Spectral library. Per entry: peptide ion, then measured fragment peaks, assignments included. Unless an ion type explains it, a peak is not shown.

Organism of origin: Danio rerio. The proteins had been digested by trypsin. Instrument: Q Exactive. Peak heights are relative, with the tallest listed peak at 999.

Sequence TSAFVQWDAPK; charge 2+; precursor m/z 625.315
101.071 | 117 [Q immonium]
120.081 | 894 [F immonium]
129.102 | 151 [y1-H2O]
130.086 | 87 [y1-NH3]
131.081 | 51 [internal-SA-CO]
147.113 | 198 [y1]
159.077 | 66 [internal-SA]
159.092 | 58 [W immonium]
161.092 | 607 [a2]
171.076 | 999 [b2-H2O]
189.087 | 365 [b2]
191.117 | 278 [internal-AF-CO]
219.113 | 220 [internal-AF]
219.149 | 219 [internal-FV-CO]
226.155 | 135 [y2-H2O]
228.134 | 196 [internal-VQ]
242.113 | 850 [b3-H2O]
244.165 | 762 [y2]
247.143 | 76 [internal-FV]
260.124 | 319 [b3]
306.144 | 102 [internal-SAF]
315.202 | 383 [y3]
318.180 | 71 [internal-AFV]
373.151 | 60 [internal-WDA]
375.203 | 95 [internal-FVQ]
379.197 | 102 [a4]
407.192 | 89 [b4]
430.171 | 96 [internal-QWD]
430.229 | 228 [y4]
501.209 | 84 [internal-QWDA]
616.308 | 378 [y5]
726.354 | 88 [y6-H2O]
727.341 | 198 [y6-NH3]
744.366 | 424 [y6]
843.435 | 403 [y7]
990.500 | 226 [y8]
1061.541 | 158 [y9]
Conf.: high, 99%

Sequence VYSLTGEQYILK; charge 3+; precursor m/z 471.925
101.071 | 163 [Q immonium]
102.055 | 325 [E immonium]
129.102 | 399 [y1-H2O]
130.086 | 209 [y1-NH3]
136.076 | 999 [Y immonium]
147.113 | 366 [y1]
235.143 | 306 [a2]
260.196 | 331 [y2]
263.139 | 196 [b2]
332.160 | 186 [b3-H2O]
350.170 | 126 [b3]
373.282 | 95 [y3]
536.344 | 164 [y4]
647.379 | 99 [y5-NH3]
664.403 | 81 [y5]
850.465 | 69 [y7]
Conf.: high, 99%